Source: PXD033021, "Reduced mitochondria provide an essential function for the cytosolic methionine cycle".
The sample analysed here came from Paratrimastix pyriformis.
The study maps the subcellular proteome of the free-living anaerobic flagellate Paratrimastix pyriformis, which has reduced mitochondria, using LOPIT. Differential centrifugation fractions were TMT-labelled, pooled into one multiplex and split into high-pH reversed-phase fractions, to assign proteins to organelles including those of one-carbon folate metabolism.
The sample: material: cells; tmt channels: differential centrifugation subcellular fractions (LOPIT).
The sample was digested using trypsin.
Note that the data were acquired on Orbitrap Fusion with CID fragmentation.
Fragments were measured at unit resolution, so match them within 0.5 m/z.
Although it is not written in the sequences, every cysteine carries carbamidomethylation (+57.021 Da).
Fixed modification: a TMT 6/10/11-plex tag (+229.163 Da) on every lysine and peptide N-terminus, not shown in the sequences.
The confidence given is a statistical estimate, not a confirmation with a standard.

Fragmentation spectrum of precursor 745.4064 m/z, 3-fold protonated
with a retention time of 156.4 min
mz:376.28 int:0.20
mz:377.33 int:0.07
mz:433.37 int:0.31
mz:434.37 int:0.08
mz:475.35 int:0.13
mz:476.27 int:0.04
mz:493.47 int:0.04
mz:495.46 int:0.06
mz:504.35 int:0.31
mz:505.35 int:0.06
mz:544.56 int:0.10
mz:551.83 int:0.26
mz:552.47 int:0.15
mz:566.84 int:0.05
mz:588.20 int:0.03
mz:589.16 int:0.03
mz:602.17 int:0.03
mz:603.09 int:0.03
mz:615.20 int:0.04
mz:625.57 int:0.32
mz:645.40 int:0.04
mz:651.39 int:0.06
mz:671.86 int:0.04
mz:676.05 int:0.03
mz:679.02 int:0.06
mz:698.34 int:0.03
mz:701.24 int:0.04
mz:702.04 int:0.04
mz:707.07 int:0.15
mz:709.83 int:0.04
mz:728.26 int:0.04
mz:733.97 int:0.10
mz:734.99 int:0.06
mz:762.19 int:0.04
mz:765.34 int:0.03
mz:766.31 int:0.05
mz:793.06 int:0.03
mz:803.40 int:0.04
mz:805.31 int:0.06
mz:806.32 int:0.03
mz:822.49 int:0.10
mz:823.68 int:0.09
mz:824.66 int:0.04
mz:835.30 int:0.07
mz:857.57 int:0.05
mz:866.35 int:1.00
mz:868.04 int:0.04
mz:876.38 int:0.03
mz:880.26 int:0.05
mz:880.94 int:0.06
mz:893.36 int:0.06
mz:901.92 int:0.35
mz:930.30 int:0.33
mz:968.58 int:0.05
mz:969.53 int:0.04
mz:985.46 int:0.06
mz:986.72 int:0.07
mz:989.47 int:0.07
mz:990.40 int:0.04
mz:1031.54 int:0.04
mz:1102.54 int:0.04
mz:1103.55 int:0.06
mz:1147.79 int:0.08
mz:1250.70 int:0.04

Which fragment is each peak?
376.28: y1
377.33: y1 isotope
433.37: y2
434.37: y2 isotope
504.35: y3
505.35: y3 isotope
544.56: b3
551.83: b8(2+)
566.84: y8(2+)
625.57: b9(2+)
651.39: y4
707.07: b10(2+)
765.34: y5
822.49: y6
866.35: b13(2+)
901.92: b14(2+)
930.30: b15(2+)
985.46: y7
989.47: b7
990.40: b7 isotope
1102.54: b8

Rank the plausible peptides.
ANEAFLNLFYGNFAGK 0.99